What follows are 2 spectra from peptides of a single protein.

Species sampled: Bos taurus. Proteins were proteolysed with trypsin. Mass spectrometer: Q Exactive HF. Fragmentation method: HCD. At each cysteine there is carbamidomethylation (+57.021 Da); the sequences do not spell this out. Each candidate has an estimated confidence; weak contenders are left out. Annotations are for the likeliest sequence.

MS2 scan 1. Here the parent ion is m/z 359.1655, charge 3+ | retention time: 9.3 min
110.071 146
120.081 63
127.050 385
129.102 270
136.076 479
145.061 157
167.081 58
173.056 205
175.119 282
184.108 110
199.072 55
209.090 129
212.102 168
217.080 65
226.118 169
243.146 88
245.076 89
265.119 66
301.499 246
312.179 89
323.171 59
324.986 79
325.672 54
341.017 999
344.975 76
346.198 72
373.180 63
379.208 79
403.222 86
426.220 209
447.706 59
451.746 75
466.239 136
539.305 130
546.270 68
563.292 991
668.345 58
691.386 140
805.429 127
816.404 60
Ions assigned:
y1 175.119
y2 312.179
y3 426.220
y4 539.305
y5 668.345
y5-H2O^2 325.672
y7-H2O^2 447.706
a2 265.119
immonium H 110.071
immonium Y 136.076
Call: YEDEINHR (confident)

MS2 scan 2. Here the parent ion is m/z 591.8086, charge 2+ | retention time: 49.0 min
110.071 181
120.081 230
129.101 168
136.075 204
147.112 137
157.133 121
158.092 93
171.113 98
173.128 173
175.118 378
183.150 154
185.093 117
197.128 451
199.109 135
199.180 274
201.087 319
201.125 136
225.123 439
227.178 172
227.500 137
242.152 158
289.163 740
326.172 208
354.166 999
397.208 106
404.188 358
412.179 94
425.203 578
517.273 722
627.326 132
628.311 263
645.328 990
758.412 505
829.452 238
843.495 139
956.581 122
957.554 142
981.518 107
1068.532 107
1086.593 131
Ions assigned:
y1 175.118
y3 289.163
y4 404.188
y5 517.273
y6 645.328
y7 758.412
y8 829.452
b2 225.123
b3 354.166
b4 425.203
y1-NH3 158.092
y6-H2O 627.326
y6-NH3 628.311
a2 197.128
a3 326.172
a4 397.208
EA internal 201.087
Call: [Gln->pyro-Glu]-QLEALQLDGGR (confident)

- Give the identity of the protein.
  Keratin, type II cytoskeletal 7 (KRT7, Q29S21).

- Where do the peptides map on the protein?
  QLEALQLDGGR (152-162), YEDEINHR (181-188).

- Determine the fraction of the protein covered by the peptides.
  That is 19 of 466 residues, so 4%.